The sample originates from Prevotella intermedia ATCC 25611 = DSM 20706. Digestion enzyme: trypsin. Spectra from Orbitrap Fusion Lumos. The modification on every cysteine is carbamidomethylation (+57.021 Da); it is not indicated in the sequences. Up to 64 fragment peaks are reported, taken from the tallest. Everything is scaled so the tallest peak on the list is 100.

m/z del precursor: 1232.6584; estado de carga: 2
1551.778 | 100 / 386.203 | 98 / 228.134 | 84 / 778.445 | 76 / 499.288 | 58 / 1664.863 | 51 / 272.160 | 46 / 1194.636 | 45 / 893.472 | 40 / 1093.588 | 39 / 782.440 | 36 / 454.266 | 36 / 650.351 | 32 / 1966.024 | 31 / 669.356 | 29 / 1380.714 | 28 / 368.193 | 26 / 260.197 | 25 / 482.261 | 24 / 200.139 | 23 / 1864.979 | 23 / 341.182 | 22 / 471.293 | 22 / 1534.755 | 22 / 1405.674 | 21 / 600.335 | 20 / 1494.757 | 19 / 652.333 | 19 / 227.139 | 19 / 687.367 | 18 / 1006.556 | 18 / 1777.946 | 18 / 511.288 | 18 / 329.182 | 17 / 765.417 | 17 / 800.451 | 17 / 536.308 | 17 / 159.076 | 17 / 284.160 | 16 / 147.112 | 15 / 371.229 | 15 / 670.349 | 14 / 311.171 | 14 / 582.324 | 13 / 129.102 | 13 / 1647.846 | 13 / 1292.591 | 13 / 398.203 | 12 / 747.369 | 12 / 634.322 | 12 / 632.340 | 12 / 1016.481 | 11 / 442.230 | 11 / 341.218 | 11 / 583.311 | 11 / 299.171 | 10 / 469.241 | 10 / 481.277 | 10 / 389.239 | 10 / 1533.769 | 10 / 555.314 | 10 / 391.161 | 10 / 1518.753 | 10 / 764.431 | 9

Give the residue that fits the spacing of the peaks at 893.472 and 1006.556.
The gap comes to 113.084. The residue that fits is leucine or isoleucine (L/I), residue mass 113.084.

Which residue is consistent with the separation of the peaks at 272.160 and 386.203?
The separation is 114.043, consistent with asparagine (N) at residue mass 114.043.

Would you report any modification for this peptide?
None.

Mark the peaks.
y(1) +K 147.112
y(2) +I 260.197
y(3) +E 389.239
y(4) +F 536.308
y(5) +N 650.351
y(6) +K 778.445
y(7) +D 893.472
y(8) +L 1006.556
y(9) +S 1093.588
y(10) +T 1194.636
y(11) +W 1380.714
y(12) +N 1494.757
y(13) +G 1551.778
y(14) +L 1664.863
y(15) +L 1777.946
y(16) +S 1864.979
y(17) +T 1966.024
b(2) +SA 159.076
b(3) +I 272.160
b(4) +N 386.203
b(5) +I 499.288
b(6) +T 600.335
b(7) +S 687.367
b(8) +L 800.451
y(1)-H2O 129.102
y(3)-H2O 371.229
y(5)-H2O 632.340
y(13)-H2O 1533.769
y(13)-NH3 1534.755
y(14)-NH3 1647.846
b(4)-H2O 368.193
b(5)-H2O 481.277
b(5)-NH3 482.261
b(6)-H2O 582.324
b(6)-NH3 583.311
b(7)-H2O 669.356
b(8)-H2O 782.440
a(5) 471.293
int. IN-CO 200.139
int. IN 228.134
int. AIN 299.171
int. NIT-H2O 311.171
int. NIT 329.182
int. INI 341.218
int. NFE 391.161

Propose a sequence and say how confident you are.
#1 SAINITSLLGNWTSLDKNFEIK: 99%

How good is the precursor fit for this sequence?
From the calculated m/z, 1232.6577, an error of +0.5 ppm follows.

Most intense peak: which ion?
The ion y(13) accounts for m/z 1551.778: the last 13 residues (GNWTSLDKNFEIK), charge 1+.